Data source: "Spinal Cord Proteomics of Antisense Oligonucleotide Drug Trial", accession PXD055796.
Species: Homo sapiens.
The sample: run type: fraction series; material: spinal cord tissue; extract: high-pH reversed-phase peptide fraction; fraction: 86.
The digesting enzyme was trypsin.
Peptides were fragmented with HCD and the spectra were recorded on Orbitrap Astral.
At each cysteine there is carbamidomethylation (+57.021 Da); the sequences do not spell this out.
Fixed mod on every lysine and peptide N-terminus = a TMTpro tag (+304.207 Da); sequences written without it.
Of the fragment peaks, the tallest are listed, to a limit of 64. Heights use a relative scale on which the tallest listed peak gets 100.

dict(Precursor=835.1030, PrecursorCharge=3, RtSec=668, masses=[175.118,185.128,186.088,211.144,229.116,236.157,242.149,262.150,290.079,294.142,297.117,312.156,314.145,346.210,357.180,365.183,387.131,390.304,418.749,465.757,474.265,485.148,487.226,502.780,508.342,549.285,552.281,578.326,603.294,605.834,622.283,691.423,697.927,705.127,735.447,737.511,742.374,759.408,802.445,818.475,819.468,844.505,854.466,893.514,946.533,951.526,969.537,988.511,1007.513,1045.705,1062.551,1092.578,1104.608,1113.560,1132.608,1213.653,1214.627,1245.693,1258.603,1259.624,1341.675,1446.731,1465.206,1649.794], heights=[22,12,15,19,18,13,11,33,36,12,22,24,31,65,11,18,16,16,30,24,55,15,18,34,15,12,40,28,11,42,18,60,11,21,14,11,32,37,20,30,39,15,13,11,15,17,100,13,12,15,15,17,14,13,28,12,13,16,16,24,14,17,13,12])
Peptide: LCLQQGQLCEPLPSLAESR - high
PTMs: only the fixed ones
Calculated mass: 2502.2895 Da
Error: -0.9 ppm
Bond coverage: 8 of 18
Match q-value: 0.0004
Taxon: Homo sapiens
Precursor neutral mass: 2502.287 Da
Stretches of unproven order: L1-C2, L3-Q4, Q5-Q7, C9-E10, P11-L12, P13-E17
Assigned peaks:
y1 175.118
y2 262.150
y7 759.408
y9 969.537
y11 1258.603
b2 578.326
b4 819.468
b7 1132.608
b8 1245.693
y7-NH3 742.374
y8-H2O 854.466
y9-H2O 951.526
b4-NH3 802.445
a1 390.304
a7 1104.608
QQG internal 314.145
CEP internal 387.131